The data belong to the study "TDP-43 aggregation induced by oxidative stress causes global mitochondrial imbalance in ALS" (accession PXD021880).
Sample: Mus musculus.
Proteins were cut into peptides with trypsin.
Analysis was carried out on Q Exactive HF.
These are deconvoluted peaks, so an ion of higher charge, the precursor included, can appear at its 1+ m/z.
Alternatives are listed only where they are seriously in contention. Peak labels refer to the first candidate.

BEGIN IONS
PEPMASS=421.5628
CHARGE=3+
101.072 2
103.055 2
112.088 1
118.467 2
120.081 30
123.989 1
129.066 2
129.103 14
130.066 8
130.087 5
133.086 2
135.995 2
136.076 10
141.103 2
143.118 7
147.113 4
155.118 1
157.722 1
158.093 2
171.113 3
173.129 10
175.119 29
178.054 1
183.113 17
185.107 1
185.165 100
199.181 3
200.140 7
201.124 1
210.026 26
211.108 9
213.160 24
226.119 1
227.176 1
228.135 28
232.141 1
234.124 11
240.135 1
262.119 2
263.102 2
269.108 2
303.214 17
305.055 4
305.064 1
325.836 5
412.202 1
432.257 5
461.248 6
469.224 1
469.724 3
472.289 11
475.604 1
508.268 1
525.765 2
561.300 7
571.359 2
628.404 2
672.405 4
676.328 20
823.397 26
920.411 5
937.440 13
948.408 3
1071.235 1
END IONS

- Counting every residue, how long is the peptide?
  It contains 10 residues.

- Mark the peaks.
  175.119 y(1); 303.214 y(2); 432.257 y(3); 561.300 y(4); 676.328 y(5); 823.397 y(6); 412.202 y(6)++; 937.440 y(7); 469.224 y(7)++; 525.765 y(8)++; 213.160 b(2); 158.093 y(1)-NH3; 920.411 y(7)-NH3; 185.165 a(2); 200.140 int(LN-CO); 228.135 int(LN); 234.124 int(NF-CO); 262.119 int(NF); 263.102 int(FD); 112.088 R-NH3 immonium; 120.081 F immonium

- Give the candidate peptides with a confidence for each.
  LVLNFDEEKR [0.99]